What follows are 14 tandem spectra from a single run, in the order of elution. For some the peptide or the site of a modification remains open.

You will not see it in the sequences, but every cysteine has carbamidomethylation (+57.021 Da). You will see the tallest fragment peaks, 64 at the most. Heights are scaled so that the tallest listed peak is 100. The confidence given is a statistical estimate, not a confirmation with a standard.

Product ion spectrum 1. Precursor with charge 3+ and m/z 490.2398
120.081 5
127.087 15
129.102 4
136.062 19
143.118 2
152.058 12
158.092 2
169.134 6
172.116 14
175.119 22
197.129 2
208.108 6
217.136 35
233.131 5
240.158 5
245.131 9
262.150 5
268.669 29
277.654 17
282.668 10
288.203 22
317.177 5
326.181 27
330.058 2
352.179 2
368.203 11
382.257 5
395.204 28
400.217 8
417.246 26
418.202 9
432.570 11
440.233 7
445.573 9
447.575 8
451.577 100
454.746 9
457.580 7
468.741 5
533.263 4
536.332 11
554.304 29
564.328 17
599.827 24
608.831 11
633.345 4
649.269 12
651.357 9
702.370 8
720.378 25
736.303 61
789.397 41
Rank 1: GPGRPVS(+79.97)SPHELR 80%; else GPGRPVSS(+79.97)PHELR 20%
Matched peaks (first sequence):
554.304: y_4
326.181: y_5(2+)
417.246: y_3
720.378: b_8-H3PO4
175.119: y_1
288.203: y_2
277.654: y_4(2+)
564.328: b_6
127.087: a_2
536.332: a_6
368.203: b_4
608.831: y_11-H3PO4(2+)
282.668: b_6(2+)
651.357: y_5
400.217: y_3-NH3
457.580: prec-H3PO4(3+)
233.131: b_5(2+)
317.177: b_7-H3PO4(2+)
633.345: b_7-H3PO4
158.092: y_1-NH3

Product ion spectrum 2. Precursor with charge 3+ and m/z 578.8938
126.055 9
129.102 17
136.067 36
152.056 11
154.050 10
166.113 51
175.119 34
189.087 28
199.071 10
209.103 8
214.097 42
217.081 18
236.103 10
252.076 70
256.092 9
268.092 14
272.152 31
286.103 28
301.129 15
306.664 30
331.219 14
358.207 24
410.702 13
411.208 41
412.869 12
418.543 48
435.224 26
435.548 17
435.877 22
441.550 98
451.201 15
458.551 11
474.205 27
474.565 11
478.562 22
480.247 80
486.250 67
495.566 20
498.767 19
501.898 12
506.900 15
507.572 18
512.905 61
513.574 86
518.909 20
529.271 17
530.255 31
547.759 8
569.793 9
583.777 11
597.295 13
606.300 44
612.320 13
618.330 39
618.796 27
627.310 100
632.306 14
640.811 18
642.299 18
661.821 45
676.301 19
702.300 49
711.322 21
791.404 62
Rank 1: SES(+79.97)PCLRDS(+79.97)PDRR 95%
Matched peaks:
627.310: y_10-H3PO4(2+)
166.113: y_2(2+)
175.119: y_1
272.152: y_4(2+)
306.664: y_5-H3PO4(2+)
189.087: a_2
286.103: b_3-H3PO4
498.767: y_8-H3PO4(2+)
676.301: y_10(2+)
217.081: b_2
642.299: PCLRD internal
451.201: y_10(3+)
331.219: y_2
612.320: y_5-H3PO4
199.071: b_2-H2O
547.759: y_8(2+)

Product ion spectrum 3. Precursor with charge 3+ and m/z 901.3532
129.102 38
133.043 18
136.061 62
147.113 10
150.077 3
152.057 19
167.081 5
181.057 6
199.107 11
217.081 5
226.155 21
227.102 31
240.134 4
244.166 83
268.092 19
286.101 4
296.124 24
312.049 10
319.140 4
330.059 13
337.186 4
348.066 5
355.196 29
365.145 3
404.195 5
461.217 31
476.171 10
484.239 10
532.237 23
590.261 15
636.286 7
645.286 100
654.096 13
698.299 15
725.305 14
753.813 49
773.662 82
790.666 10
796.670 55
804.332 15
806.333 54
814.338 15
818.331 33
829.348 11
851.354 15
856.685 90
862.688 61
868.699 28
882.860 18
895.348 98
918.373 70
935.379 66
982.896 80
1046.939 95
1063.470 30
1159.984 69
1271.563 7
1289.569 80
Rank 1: ESS(+79.97)PEKEAEEGCPEKESEEGCPK 95%
Matched peaks:
645.286: y_11(2+)
895.348: prec-H2O(3+)
1046.939: y_18(2+)
244.166: y_2
773.662: y_20(3+)
1289.569: y_11
982.896: y_17(2+)
918.373: y_16(2+)
1159.984: y_20(2+)
935.379: y_8
806.333: y_7
753.813: y_13(2+)
129.102: y_1-H2O
818.331: y_14(2+)
227.102: PE internal
461.217: y_4
1063.470: y_9
355.196: PEK internal
868.699: prec-H3PO4(3+)
532.237: y_9(2+)
226.155: y_2-H2O
133.043: immonium C(cam)
882.860: y_15(2+)
590.261: y_5
725.305: y_12(2+)
199.107: PE-CO internal
484.239: PEKE internal
147.113: y_1
1271.563: y_11-H2O
636.286: y_11-H2O(2+)
217.081: b_2
404.195: y_3
337.186: PEK-H2O internal
286.101: b_3-H3PO4

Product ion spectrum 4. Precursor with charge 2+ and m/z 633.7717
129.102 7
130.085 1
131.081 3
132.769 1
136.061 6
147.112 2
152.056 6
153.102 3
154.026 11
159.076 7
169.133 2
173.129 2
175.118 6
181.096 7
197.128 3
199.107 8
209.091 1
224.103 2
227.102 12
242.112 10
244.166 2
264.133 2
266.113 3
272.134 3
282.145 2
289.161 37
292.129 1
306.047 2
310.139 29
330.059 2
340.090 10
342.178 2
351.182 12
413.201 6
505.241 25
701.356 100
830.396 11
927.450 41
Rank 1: SAT(+79.97)PEPVTDNR 95%; else S(+79.97)ATPEPVTDNR 5%
Matched peaks (first sequence):
701.356: y_6
927.450: y_8
289.161: y_2
351.182: y_6(2+)
227.102: PE internal
830.396: y_7
242.112: b_3-H3PO4
340.090: b_3
199.107: PE-CO internal
159.076: b_2
413.201: PVTD internal
175.118: y_1
197.128: PV internal
131.081: a_2
272.134: y_2-NH3
169.133: PV-CO internal
342.178: y_6-H2O(2+)
209.091: PE-H2O internal

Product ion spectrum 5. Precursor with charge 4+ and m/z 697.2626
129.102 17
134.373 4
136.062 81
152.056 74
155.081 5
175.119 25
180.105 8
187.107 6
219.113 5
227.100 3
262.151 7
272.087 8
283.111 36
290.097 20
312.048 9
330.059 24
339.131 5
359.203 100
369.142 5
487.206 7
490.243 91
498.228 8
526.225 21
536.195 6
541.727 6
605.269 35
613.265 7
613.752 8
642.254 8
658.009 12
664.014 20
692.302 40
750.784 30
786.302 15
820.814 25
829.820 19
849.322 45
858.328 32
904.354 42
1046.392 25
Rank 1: SSDVHSSGSSDAHMDASGPS(+79.97)DSDMPSR 95%
Matched peaks:
359.203: y_3
490.243: y_4
849.322: b_18-H2O(2+)
692.302: y_6
605.269: y_5
858.328: b_18(2+)
750.784: b_15(2+)
1046.392: b_11
820.814: b_17-H2O(2+)
175.119: y_1
526.225: b_5
290.097: b_3
829.820: b_17(2+)
786.302: b_16(2+)
272.087: b_3-H2O
498.228: a_5
180.105: y_3(2+)
487.206: y_9-H3PO4(2+)
262.151: y_2
536.195: y_9(2+)
155.081: GP internal

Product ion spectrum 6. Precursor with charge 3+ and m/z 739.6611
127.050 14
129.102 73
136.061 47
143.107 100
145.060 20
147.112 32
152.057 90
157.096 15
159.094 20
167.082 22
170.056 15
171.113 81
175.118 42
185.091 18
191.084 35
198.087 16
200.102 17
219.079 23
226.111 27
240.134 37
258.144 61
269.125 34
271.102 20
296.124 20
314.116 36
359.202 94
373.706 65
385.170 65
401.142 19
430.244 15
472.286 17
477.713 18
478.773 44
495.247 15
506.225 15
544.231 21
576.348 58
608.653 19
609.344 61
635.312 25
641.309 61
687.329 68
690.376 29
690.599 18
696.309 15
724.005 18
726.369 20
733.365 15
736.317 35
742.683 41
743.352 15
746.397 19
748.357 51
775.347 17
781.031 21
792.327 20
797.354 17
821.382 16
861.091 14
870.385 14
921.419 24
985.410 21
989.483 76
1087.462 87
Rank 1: VASMAQSAPSEAPSCS(+79.97)PFGKK 85%
Matched peaks:
1087.462: y_9
171.113: b_2
989.483: y_9-H3PO4
129.102: y_1-H2O
687.329: y_13-H3PO4(2+)
385.170: APSE internal
258.144: b_3
576.348: y_5
240.134: b_3-H2O
736.317: y_13(2+)
147.112: y_1
544.231: y_9(2+)
495.247: y_9-H3PO4(2+)
430.244: PFGK internal
743.352: y_6
870.385: y_16-H2O(2+)

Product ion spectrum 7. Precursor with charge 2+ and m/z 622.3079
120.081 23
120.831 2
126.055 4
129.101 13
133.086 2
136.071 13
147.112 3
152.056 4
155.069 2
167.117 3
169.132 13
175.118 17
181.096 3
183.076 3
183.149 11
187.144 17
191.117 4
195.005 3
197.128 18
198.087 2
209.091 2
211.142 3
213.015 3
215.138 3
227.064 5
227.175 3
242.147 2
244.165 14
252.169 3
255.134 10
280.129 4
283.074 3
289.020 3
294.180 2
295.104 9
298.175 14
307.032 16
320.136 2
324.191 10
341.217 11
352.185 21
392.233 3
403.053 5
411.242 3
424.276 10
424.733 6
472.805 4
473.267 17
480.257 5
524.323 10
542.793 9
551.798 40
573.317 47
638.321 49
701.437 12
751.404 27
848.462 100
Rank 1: T(+79.97)LTPISAAYAR 90%; else TLT(+79.97)PISAAYAR 10%
Matched peaks (first sequence):
848.462: y_8
638.321: y_6
573.317: prec-H3PO4(2+)
751.404: y_7
197.128: b_2-H3PO4
175.118: y_1
187.144: LT-CO internal
298.175: b_3-H3PO4
183.149: PI-CO internal
295.104: b_2
424.733: y_8(2+)
480.257: y_4
215.138: LT internal
211.142: PI internal

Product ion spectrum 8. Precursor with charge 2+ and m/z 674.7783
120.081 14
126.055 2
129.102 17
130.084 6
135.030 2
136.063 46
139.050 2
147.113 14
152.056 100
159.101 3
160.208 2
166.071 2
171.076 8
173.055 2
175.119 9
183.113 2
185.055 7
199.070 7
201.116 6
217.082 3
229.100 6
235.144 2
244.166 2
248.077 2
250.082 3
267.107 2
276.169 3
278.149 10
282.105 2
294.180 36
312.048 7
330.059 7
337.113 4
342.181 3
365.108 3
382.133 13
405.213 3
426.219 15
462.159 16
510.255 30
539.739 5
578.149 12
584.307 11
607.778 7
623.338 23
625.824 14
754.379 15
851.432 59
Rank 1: QSS(+79.97)DPMLSEFK 90%; else QS(+79.97)SDPMLSEFK 10%
Matched peaks (first sequence):
851.432: y_7
294.180: y_2
510.255: y_4
623.338: y_5
129.102: y_1-H2O
426.219: y_7(2+)
754.379: y_6
120.081: immonium F
147.113: y_1
578.149: b_5-NH3
199.070: b_2-NH3
229.100: PM internal
130.084: y_1-NH3
405.213: y_3-H2O
342.181: PML internal
217.082: SE internal
276.169: y_2-H2O

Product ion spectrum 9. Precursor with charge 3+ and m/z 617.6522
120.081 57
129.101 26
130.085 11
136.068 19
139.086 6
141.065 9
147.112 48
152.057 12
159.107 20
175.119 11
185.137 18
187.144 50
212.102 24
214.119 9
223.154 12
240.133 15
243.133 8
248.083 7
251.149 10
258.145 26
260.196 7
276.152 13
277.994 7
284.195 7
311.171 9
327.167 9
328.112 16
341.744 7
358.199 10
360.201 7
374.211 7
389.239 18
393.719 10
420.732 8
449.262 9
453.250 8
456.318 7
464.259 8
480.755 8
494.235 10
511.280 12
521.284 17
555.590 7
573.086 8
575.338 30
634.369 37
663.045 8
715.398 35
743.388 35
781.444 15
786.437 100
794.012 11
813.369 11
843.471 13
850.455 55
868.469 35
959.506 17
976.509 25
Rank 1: VNIHGIFSVAS(+79.97)ASVIEK 98%
Matched peaks:
786.437: y_8-H3PO4
120.081: immonium F
850.455: b_8-H2O
147.112: y_1
634.369: b_6
715.398: y_7-H3PO4
868.469: b_8
575.338: y_5
258.145: y_2-H2O
129.101: y_1-H2O
389.239: y_3
521.284: b_5
781.444: b_7
276.152: y_2
511.280: b_10-NH3(2+)
223.154: IH-CO internal
813.369: y_7
130.085: y_1-NH3
251.149: IH internal
358.199: y_7-H3PO4(2+)
393.719: y_8-H3PO4(2+)
214.119: b_2
243.133: IE internal
464.259: b_4

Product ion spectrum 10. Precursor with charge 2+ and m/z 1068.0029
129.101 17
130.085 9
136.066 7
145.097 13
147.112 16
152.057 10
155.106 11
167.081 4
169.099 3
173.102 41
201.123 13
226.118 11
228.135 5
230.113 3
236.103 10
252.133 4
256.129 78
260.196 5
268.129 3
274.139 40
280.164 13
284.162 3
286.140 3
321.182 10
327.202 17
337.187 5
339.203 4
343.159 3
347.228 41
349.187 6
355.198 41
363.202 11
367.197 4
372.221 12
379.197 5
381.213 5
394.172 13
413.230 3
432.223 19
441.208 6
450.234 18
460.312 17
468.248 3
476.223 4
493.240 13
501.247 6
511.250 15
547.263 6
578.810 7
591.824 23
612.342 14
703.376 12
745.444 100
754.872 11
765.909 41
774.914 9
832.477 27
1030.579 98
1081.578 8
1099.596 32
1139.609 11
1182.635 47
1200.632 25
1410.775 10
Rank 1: TATVSS(+79.97)PLTS(+79.97)PTSPSTLSLK 55%; else TATVS(+79.97)SPLTS(+79.97)PTSPSTLSLK 40%
Matched peaks (first sequence):
745.444: y_7
1030.579: y_10
256.129: b_3-H2O
355.198: b_4-H2O
347.228: y_3
274.139: b_3
1099.596: y_11-H3PO4
832.477: y_8
460.312: y_4
129.101: y_1-H2O
147.112: y_1
145.097: a_2
201.123: TV internal
1410.775: y_14-H3PO4
130.085: y_1-NH3
260.196: y_2
268.129: PTS-H2O internal
286.140: PTS internal

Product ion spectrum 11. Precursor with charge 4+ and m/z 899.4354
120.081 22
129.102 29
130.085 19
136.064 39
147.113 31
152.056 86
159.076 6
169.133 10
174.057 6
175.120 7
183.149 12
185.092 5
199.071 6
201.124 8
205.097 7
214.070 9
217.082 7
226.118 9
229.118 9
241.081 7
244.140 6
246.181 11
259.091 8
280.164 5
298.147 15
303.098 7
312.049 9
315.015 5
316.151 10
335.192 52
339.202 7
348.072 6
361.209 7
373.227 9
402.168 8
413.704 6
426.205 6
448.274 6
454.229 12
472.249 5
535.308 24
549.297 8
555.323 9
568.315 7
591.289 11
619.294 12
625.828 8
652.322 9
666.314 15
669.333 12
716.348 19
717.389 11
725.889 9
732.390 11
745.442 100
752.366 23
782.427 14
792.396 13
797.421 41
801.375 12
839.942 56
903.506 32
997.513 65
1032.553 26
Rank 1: SREPQAKPQLDLSIDSLDLS(+79.97)CEEGTPLSITSK 98%
Matched peaks:
745.442: y_7
997.513: b_18(2+)
839.942: b_15(2+)
335.192: y_3
797.421: b_7
903.506: y_9
147.113: y_1
129.102: y_1-H2O
1032.553: y_10
535.308: y_5
752.366: y_14-H3PO4(2+)
130.085: y_1-NH3
782.427: b_14(2+)
669.333: b_6
454.229: PQLD internal
316.151: DLS internal
229.118: LD internal
652.322: y_12-H2O(2+)
226.118: PQ internal
725.889: b_13(2+)
373.227: y_7(2+)
201.124: LS internal
625.828: b_11(2+)
259.091: EE internal
568.315: b_10(2+)
339.202: PQL internal
241.081: EE-H2O internal
448.274: y_4
159.076: GT internal
244.140: b_2

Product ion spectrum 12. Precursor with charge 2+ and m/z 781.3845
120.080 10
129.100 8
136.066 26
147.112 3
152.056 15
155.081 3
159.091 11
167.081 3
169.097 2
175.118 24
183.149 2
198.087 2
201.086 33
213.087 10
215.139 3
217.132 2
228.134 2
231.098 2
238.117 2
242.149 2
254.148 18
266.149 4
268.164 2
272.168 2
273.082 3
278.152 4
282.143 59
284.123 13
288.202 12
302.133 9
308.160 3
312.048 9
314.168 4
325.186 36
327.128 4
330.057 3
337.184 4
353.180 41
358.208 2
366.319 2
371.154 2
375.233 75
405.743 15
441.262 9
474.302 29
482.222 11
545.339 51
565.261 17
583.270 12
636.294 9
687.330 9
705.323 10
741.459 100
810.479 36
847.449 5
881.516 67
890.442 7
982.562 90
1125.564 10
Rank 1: (-17.03)-QGLAETAS(+79.97)PVAVSLR 99%
Matched peaks:
741.459: y_7
982.562: y_10-H3PO4
375.233: y_3
881.516: y_9-H3PO4
282.143: b_3
545.339: y_5
353.180: b_4
325.186: a_4
810.479: y_8-H3PO4
201.086: AE internal
474.302: y_4
175.118: y_1
254.148: a_3
565.261: b_6-H2O
405.743: y_8-H3PO4(2+)
284.123: AET-H2O internal
583.270: b_6
288.202: y_2
482.222: b_5
213.087: ET-H2O internal
636.294: b_7-H2O
441.262: y_9-H3PO4(2+)
302.133: AET internal
890.442: y_8-H2O
314.168: LAE internal
242.149: GLA internal
231.098: ET internal
358.208: y_3-NH3
268.164: PVA internal

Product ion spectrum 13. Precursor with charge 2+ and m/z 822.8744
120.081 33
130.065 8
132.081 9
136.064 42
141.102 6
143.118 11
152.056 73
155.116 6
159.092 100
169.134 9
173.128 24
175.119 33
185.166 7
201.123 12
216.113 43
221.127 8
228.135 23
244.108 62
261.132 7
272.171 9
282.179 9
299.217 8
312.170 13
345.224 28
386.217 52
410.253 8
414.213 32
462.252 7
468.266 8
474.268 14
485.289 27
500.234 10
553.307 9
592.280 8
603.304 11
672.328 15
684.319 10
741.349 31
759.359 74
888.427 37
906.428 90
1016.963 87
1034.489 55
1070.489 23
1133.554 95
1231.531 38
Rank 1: GLGWVQFSS(+79.97)EEGLR 85%; else GLGWVQFS(+79.97)SEEGLR 10%
Matched peaks (first sequence):
159.092: immonium W
1133.554: y_10-H3PO4
906.428: y_8-H3PO4
759.359: y_7-H3PO4
244.108: GW internal
1034.489: y_9-H3PO4
386.217: a_4
216.113: GW-CO internal
1231.531: y_10
120.081: immonium F
175.119: y_1
414.213: b_4
345.224: y_3
228.135: b_3
672.328: y_6-H3PO4
474.268: y_4
143.118: a_2
603.304: y_5

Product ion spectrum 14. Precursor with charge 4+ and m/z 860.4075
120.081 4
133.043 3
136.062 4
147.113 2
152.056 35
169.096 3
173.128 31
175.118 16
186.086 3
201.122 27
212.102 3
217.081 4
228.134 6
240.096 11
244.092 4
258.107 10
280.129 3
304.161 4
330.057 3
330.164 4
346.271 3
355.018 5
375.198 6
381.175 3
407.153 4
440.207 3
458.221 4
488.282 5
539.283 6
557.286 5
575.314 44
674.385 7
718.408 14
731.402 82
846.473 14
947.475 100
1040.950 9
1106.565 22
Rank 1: SLEQYDQVLDGAHGAS(+79.97)LTDLANLSEGVSLAER 55%; else SLEQYDQVLDGAHGASLT(+79.97)DLANLSEGVSLAER 20%; else SLEQY(+79.97)DQVLDGAHGASLTDLANLSEGVSLAER 10%
Matched peaks (first sequence):
947.475: y_9
731.402: y_7
575.314: y_5
173.128: a_2
201.122: b_2
175.118: y_1
240.096: EQ-H2O internal
258.107: EQ internal
1040.950: b_19(2+)
674.385: y_6
228.134: QV internal
375.198: y_3
488.282: y_4
304.161: y_2
217.081: TD internal
330.164: b_3
458.221: b_4
244.092: DQ internal
407.153: QYD internal
440.207: b_4-H2O
186.086: AN internal

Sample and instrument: The sample derives from Homo sapiens. Sample conditions: material: cancer cell line. The protein sample was treated with trypsin for digestion. Acquisition was done on Q Exactive Plus.